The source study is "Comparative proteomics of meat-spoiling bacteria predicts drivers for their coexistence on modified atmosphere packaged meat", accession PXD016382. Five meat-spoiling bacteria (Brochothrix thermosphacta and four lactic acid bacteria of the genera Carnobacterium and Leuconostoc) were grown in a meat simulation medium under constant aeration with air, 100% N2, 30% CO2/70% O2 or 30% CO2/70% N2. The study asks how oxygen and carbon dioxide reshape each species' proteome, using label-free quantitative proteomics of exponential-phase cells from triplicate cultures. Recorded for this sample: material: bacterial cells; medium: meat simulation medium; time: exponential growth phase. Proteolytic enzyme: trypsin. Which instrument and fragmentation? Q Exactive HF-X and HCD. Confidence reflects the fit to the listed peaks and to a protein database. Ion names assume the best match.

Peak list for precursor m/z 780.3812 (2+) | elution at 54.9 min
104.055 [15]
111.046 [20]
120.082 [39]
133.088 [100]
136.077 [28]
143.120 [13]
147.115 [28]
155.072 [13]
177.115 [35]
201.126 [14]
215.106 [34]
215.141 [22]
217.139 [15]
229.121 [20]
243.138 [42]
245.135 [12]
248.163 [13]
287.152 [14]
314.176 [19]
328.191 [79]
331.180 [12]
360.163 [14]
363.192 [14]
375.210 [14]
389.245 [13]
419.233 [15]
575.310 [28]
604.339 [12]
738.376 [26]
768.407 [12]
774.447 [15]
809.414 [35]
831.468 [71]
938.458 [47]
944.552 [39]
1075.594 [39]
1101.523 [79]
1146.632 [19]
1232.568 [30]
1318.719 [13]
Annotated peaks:
1101.523  y(9)
328.191  b(3)
938.458  y(8)
809.414  y(7)
215.106  b(2)
1232.568  y(10)
575.310  y(5)
147.115  y(1)
136.077  immonium Y
738.376  y(6)
104.055  immonium M
360.163  internal DLM
389.245  y(3)
Match: VDLMYEAYGELEK (confident, 99%)
Formula: C70H106N14O24S | Theoretical neutral mass: 1558.7225 Da | Mass error: +16.2 ppm | Bonds covered: 9 of 12 | Observed mass: 1558.748 Da | Stretches of unproven order: V1-D2, G9-E10, L11-E12
Probably mixed in: LEATAMLGGIQIDTK (2+), giving b(2) 243.138, y(2) 248.163, b(3) 314.176, y(3) 363.192, y(5) 604.339, y(7) 774.447, y(8) 831.468, y(9) 944.552, y(10) 1075.594, y(11) 1146.632, y(13) 1318.719